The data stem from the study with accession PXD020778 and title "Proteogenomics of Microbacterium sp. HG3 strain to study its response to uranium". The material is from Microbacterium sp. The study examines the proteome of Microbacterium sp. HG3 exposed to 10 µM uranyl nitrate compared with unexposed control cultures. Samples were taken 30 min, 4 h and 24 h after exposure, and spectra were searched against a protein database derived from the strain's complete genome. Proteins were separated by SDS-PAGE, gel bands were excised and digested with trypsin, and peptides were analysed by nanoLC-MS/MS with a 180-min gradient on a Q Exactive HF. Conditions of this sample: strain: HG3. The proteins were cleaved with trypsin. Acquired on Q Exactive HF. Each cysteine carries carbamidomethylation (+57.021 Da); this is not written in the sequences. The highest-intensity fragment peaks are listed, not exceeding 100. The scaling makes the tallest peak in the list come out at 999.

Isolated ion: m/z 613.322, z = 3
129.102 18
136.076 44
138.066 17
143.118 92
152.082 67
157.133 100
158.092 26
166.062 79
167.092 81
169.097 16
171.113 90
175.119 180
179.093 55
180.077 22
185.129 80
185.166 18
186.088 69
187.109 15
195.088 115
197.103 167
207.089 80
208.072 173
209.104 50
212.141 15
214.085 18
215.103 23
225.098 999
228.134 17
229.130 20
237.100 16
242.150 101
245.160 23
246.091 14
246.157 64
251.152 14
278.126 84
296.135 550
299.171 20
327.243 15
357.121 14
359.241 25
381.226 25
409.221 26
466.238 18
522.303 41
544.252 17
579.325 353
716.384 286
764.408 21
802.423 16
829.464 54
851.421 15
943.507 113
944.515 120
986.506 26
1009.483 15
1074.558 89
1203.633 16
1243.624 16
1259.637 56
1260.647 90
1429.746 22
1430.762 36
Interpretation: SHAIGLGQMNLHGYLAR (confident)
Formula: C80H128N26O22S
Calculated mass: 1836.9417 Da
Matched intensity: 84%
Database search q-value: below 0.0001
Neutral mass: 1836.944 Da
Peak annotations:
  175.12 y(1)
  246.16 y(2)
  359.24 y(3)
  522.30 y(4)
  716.38 y(6)
  829.46 y(7)
  943.51 y(8)
  1074.56 y(9)
  1429.75 y(13)
  225.10 b(2)
  296.14 b(3)
  409.22 b(4)
  466.24 b(5)
  579.33 b(6)
  764.41 b(8)
  1009.48 b(10)
  1259.64 b(12)
  158.09 y(1)-NH3
  229.13 y(2)-NH3
  207.09 b(2)-H2O
  278.13 b(3)-H2O
  197.10 a(2)
  381.23 a(4)
  143.12 int IG-CO
  157.13 int AI-CO
  167.09 int HG-CO
  171.11 int IG
  185.13 int AI
  186.09 int GQ
  195.09 int HG
  209.10 int HA
  228.13 int NL
  242.15 int AIG
  246.09 int MN
  251.15 int LH
  299.17 int LGQ
  136.08 immonium Y
  944.52 y(8) isotope
  1430.76 y(13) isotope